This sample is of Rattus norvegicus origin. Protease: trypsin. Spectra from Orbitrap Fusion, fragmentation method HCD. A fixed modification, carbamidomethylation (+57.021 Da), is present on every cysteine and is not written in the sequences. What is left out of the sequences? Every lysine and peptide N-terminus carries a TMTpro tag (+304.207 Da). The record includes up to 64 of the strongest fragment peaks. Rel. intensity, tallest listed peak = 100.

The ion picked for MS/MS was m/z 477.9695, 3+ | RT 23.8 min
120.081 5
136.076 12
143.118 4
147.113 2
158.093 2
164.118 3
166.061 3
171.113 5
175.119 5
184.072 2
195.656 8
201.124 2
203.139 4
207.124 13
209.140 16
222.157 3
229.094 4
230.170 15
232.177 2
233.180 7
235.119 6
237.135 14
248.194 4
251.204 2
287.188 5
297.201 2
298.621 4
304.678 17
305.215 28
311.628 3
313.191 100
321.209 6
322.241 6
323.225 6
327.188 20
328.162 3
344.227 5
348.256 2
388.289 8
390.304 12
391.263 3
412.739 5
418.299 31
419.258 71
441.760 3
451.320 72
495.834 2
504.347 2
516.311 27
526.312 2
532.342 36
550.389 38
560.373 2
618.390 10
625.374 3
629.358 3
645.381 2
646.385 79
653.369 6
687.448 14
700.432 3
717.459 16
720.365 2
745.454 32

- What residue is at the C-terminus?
  Lysine [K].

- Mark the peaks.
  451.320,y1
550.389,y2
687.448,y3
344.227,y3^2
418.299,b1
532.342,b2
646.385,b3
745.454,b4
441.760,b5^2
629.358,b3-17
390.304,a1
504.347,a2
618.390,a3
717.459,a4
209.140,int VH-28
229.094,int NN
237.135,int VH
328.162,int NNV
305.215,intact tag

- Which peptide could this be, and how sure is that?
  #1 INNVHVK	99%